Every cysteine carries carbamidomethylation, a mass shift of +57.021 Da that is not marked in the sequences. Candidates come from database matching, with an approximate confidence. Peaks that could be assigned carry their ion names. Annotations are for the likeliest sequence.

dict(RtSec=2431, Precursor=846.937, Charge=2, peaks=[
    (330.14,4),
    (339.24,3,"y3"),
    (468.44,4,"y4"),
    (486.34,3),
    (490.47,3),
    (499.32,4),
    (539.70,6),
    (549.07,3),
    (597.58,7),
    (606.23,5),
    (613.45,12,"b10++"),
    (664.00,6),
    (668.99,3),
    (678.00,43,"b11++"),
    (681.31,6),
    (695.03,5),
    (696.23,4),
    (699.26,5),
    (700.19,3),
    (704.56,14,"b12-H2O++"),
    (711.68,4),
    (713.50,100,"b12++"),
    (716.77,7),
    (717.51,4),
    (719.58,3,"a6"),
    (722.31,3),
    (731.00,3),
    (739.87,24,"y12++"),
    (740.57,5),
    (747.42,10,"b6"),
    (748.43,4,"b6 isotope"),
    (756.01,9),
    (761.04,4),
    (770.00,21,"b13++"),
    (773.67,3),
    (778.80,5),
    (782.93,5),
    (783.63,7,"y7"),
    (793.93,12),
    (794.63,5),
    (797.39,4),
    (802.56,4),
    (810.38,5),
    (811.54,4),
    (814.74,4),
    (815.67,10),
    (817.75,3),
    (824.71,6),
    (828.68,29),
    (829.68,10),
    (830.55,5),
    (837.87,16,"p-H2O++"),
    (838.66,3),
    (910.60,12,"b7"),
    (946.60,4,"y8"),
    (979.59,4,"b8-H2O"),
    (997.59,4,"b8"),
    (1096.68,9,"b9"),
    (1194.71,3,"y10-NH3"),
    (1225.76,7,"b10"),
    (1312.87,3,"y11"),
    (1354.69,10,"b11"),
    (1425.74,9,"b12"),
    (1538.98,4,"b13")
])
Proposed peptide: VDR(+10)TQHYSVEEAIK(+8) (99%)
Mods: a heavy SILAC label on R3 and a heavy SILAC label on K14
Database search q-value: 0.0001
Protein match: Large ribosomal subunit protein uL1 (rplA, A6QEJ0)
Location: 15-28
Species: Staphylococcus aureus

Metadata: The material is from Staphylococcus aureus subsp. aureus str. Newman. Proteolysis: trypsin. Fragmentation type: CID. Low-resolution MS/MS; allow 0.5 m/z on fragment masses.